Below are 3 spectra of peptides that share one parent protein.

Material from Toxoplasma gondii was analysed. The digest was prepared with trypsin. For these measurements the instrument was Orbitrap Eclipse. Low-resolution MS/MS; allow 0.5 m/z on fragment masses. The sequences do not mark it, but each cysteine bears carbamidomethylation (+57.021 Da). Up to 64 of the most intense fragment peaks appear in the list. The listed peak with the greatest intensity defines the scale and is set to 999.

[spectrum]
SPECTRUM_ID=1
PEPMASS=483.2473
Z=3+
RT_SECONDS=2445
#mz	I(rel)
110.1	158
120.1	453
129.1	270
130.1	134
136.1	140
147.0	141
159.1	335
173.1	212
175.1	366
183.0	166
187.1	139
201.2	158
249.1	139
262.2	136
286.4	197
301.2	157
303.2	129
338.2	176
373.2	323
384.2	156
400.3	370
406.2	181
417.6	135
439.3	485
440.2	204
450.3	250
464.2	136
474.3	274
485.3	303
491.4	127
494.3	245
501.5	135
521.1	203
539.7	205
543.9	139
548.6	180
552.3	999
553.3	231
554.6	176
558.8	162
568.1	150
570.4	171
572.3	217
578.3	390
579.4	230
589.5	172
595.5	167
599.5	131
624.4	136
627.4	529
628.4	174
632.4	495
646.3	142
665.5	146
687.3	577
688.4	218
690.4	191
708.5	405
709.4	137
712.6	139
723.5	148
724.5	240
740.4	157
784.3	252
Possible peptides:
  RNELGGIEEFQR [secure]
Identified fragments: y1 +R = 175.1, y2 +Q = 303.2, y3 +F = 450.3, y4 +E = 579.4, y5 +E = 708.5, y10²⁺ = 589.5, y11²⁺ +N = 646.3, b2²⁺ +RN = 136.1, b3 +E = 400.3, b5 +LG = 570.4, b6 +G = 627.4, b7 +I = 740.4, y5-H2O = 690.4, b5-H2O = 552.3, immonium F = 120.1, b6+i = 628.4, y5+i = 709.4

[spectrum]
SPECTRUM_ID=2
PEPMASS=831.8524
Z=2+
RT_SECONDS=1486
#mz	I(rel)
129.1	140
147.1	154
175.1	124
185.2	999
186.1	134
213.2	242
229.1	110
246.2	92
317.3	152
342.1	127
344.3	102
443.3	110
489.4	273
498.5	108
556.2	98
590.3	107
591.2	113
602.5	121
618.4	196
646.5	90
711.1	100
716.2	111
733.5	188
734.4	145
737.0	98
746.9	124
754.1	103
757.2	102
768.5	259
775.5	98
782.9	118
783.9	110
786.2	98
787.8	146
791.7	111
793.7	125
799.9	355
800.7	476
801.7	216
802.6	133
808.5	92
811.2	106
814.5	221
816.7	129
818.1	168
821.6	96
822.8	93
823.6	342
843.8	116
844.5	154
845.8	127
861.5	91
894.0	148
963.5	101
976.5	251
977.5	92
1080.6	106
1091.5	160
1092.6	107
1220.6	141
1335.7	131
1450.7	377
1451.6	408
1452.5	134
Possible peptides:
  VIDDEDDQDEGDAVK [secure]
Identified fragments: y1 +K = 147.1, y2 +V = 246.2, y3 +A = 317.3, y5 +GD = 489.4, y6 +E = 618.4, y7 +D = 733.5, y8 +Q = 861.5, y9 +D = 976.5, y10 +D = 1091.5, y11 +E = 1220.6, y12 +D = 1335.7, y13 +D = 1450.7, b2 +VI = 213.2, b4 +DD = 443.3, a2 = 185.2, p-H2O²⁺ = 822.8, y9+i = 977.5, y10+i = 1092.6, y13+i = 1451.6

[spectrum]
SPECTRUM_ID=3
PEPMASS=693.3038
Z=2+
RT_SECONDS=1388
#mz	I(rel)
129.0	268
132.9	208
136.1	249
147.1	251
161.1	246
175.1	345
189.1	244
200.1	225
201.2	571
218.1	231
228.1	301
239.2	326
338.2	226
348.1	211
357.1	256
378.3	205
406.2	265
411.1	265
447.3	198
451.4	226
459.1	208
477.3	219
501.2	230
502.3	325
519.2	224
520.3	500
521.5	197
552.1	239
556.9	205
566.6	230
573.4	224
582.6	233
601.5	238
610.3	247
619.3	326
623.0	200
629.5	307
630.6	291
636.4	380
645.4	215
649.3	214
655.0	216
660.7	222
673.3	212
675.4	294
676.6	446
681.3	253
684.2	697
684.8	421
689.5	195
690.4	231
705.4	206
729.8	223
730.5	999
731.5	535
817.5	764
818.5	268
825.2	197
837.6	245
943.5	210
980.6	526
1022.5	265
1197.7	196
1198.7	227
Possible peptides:
  TSGCYSPLGDNSK [secure]
Identified fragments: y1 +K = 147.1, y3 +NS = 348.1, y5 +GD = 520.3, y7 +PL = 730.5, y8 +S = 817.5, y9 +Y = 980.6, y11 +GC = 1197.7, b2 +TS = 189.1, b4 +GC = 406.2, b3-H2O = 228.1, a2 = 161.1, a3 = 218.1, a4 = 378.3, p-H2O²⁺ = 684.2, immonium Y = 136.1, y7+i = 731.5, y8+i = 818.5

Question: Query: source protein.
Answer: SWI2/SNF2-containing PHD finger protein (TGME49_236970, S8EW83).